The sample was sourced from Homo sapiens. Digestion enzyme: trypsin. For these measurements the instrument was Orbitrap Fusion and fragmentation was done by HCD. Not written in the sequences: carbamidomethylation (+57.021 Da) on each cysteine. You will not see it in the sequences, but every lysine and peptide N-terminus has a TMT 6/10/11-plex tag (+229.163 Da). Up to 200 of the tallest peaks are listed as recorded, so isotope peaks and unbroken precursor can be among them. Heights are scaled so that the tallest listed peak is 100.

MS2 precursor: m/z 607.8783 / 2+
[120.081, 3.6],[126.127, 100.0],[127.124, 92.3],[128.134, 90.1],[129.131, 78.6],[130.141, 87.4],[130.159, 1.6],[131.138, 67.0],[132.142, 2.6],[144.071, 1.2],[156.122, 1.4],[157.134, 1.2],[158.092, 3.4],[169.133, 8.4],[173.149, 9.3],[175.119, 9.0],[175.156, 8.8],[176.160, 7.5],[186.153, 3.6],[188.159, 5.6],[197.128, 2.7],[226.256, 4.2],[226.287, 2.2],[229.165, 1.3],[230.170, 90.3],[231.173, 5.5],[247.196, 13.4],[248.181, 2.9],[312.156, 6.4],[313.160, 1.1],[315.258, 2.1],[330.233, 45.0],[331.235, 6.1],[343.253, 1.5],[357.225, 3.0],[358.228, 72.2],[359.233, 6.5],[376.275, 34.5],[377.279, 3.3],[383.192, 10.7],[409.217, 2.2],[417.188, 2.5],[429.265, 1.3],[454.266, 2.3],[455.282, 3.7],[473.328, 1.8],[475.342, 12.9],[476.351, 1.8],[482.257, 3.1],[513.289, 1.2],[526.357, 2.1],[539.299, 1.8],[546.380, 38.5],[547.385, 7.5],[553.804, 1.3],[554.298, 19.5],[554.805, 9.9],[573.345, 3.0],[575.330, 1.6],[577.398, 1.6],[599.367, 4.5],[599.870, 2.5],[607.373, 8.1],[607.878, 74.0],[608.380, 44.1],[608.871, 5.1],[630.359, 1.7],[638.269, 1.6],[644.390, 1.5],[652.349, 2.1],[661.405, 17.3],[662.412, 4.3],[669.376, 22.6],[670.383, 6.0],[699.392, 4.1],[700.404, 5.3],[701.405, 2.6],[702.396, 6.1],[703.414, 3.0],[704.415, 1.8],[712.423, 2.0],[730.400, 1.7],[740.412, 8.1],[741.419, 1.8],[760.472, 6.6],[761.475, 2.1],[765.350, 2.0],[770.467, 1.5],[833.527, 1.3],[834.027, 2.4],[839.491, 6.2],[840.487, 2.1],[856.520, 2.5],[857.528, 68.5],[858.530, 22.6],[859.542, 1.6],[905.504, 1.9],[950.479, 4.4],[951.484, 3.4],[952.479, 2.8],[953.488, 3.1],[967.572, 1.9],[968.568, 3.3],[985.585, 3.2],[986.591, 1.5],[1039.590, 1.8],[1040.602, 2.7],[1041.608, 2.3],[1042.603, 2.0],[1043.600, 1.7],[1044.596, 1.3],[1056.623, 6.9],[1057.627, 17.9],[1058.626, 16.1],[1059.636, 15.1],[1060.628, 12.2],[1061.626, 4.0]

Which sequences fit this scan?
QPVDAVK (high, 99%)

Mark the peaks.
reporter ion 126.127, reporter ion 127.124, reporter ion 128.134, reporter ion 129.131, reporter ion 130.141, reporter ion 131.138, reporter ion 13C 132.142, int(PV-CO) 169.133, int(PV) 197.128, whole tag 230.170, whole tag 13C 231.173, int(PVD) 312.156, int(PVD) 13C 313.160, a1 330.233, a1 13C 331.235, b1 358.228, b1 13C 359.233, y1 376.275, y1 13C 377.279, int(PVDA) 383.192, y6 2+ 429.265, b2 455.282, y2 475.342, int(PVDAV) 482.257, a3 526.357, y3 546.380, y3 13C 547.385, p-NH3 2+ 599.367, p-NH3 2+ 13C 599.870, p 2+ 607.878, p 2+ 13C 608.380, b4-NH3 652.349, y4 661.405, y4 13C 662.412, b4 669.376, b4 13C 670.383, b5 740.412, b5 13C 741.419, y5 760.472, y5 13C 761.475, b6 839.491, b6 13C 840.487, y6 857.528, y6 13C 858.530